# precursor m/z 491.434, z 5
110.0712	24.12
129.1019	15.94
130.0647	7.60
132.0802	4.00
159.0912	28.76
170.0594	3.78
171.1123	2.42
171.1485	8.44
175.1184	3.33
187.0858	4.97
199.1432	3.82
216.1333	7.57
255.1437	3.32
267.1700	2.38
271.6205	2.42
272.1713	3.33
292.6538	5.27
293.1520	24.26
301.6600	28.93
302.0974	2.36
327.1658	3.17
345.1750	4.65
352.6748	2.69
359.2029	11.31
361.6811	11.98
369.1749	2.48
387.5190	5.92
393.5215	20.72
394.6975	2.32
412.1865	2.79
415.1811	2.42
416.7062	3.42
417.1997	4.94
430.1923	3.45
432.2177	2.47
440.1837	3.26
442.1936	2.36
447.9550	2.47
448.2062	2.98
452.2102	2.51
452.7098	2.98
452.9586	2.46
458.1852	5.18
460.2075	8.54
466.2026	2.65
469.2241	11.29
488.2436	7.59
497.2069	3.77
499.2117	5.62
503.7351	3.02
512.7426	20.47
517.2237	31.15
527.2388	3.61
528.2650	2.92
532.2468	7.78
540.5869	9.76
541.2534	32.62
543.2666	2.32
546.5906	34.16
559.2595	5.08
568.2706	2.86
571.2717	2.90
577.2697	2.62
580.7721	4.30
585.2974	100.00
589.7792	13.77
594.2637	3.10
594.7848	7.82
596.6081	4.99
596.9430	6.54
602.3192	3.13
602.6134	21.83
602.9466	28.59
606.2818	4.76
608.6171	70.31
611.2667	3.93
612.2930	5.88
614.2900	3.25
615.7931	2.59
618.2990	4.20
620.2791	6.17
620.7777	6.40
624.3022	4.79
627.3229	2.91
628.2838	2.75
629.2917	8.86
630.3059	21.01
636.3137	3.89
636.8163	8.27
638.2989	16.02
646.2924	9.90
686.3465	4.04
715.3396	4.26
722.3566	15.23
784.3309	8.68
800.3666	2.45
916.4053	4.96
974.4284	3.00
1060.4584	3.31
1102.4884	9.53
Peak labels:
- 175.1184: y1 +R
- 272.1713: y2 +P
- 359.2029: y3 +S
- 488.2436: y4 +E
- 585.2974: y5 +P
- 293.1520: y5 2+
- 722.3566: y6 +H
- 361.6811: y6 2+
- 469.2241: y8 2+ +SQ
- 512.7426: y9 2+ +S
- 541.2534: y10 2+ +G
- 589.7792: y11 2+ +P
- 393.5215: y11 3+
- 546.5906: y15 3+
- 608.6171: y16 3+ +W
- 216.1333: b2 +SK
- 345.1750: b3 +E
- 517.2237: b5 +DG
- 630.3059: b6 +L
- 594.7848: b10 2+
- 638.2989: b11 2+ +S
- 715.3396: b13 2+ +PG
- 255.1437: y2-NH3
- 568.2706: y5-NH3
- 352.6748: y6-H2O 2+
- 416.7062: y7-H2O 2+
- 417.1997: y7-NH3 2+
- 503.7351: y9-H2O 2+
- 532.2468: y10-H2O 2+
- 580.7721: y11-H2O 2+
- 327.1658: b3-H2O
- 442.1936: b4-H2O
- 499.2117: b5-H2O
- 612.2930: b6-H2O
- 528.2650: b9-H2O 2+
- 629.2917: b11-H2O 2+
- 171.1123: internal GL
- 302.0974: internal EDG
- 415.1811: internal EDGL
- 430.1923: internal KEDG
- 559.2595: internal WTRN(deam)
- 594.2637: internal PGSSQH
- 110.0712: imm(H)
- 159.0912: imm(W)
Sequences that fit:
1. SKEDGLWTRN(deam)SPGSSQHPESPR - almost certain
Chemical formula: C102H157N33O38
Calculated monoisotopic mass: 2452.1367 Da
Intensity explained: 65%
Bonds covered: 16 of 21
Measured neutral mass: 2452.134 Da
Residues the ladder does not order: S1-K2, D4-G5, T8-N10, S15-Q16

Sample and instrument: Sample source (organism): Homo sapiens. The proteins underwent trypsin digestion. How were the ions fragmented? By HCD.